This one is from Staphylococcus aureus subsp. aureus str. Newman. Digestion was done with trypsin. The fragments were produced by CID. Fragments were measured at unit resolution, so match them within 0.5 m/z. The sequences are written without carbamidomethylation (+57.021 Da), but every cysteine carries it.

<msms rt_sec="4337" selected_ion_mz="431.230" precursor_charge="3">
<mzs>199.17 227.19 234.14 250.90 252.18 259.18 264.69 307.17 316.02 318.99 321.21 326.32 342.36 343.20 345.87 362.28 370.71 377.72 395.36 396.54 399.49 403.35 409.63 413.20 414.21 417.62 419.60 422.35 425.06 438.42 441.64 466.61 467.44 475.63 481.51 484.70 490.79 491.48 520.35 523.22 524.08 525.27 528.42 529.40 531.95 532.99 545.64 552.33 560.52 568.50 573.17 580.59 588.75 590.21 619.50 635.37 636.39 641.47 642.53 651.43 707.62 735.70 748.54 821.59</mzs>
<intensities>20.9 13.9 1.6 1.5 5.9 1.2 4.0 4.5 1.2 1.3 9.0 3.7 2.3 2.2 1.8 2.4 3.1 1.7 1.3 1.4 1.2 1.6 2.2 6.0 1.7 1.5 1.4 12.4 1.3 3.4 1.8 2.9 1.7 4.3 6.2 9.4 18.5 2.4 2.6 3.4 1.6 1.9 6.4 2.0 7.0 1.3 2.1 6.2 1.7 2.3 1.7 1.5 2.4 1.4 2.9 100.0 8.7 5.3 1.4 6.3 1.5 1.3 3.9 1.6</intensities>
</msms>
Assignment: RWQGLVEEFK [firm]
PTMs: none; Calculated monoisotopic mass: 1290.6721 Da; Bonds covered: 5 of 9; Protein match: Threonine synthase (thrC, A0A0H3KG89); Position in protein: 3-12; Precursor neutral mass: 1290.668 Da; Order not fixed by the main ion series: Q3-G4, E7-K10
Peak assignments: [(552.33, "y4"), (651.43, "y5"), (475.63, "y8^2+"), (568.50, "y9^2+"), (528.42, "b4"), (641.47, "b5"), (321.21, "b5^2+"), (370.71, "b6^2+"), (227.19, "b3-18^2+"), (490.79, "b8-18^2+"), (529.40, "b4 M+1"), (642.53, "b5 M+1")]